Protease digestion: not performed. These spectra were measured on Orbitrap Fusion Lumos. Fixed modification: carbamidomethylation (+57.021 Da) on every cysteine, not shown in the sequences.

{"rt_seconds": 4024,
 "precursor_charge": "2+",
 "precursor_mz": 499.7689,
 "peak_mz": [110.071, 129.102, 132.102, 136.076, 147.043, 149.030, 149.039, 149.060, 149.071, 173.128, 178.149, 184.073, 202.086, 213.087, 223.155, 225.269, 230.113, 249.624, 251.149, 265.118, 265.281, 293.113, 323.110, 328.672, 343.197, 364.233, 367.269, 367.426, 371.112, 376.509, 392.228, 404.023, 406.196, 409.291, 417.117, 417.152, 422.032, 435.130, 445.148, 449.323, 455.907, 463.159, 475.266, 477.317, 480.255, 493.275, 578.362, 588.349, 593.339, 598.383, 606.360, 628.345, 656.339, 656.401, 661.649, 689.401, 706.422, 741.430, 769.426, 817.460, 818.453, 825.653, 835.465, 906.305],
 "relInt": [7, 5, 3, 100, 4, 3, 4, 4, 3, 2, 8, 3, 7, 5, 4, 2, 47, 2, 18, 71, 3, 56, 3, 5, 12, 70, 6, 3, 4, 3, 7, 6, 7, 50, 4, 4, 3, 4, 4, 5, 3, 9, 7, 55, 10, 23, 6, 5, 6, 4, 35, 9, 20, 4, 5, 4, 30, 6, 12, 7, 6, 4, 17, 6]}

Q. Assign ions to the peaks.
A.
y2	230.113
y3	343.197
y4	480.255
y5	593.339
y6	706.422
y7	835.465
b2	293.113
b3	406.196
b5	656.339
b5²⁺	328.672
b6	769.426
y2-NH3	213.087
y6-NH3	689.401
y7-H2O	817.460
a2	265.118
a5	628.345
a6	741.430
internal-LH-CO	223.155
internal-LH	251.149
internal-ILH	364.233
internal-ILHL	477.317
internal-EILH	493.275
immonium H	110.071
immonium Y	136.076

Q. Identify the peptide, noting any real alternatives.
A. YEILHLPN
Chance of being right: 0.99

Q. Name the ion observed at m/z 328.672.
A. The ion b5²⁺ accounts for m/z 328.672: the first 5 residues (YEILH), charge 2+.

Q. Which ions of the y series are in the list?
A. y2, y3, y4, y5, y6 and y7.

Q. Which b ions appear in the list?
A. b2, b3, b5 and b6.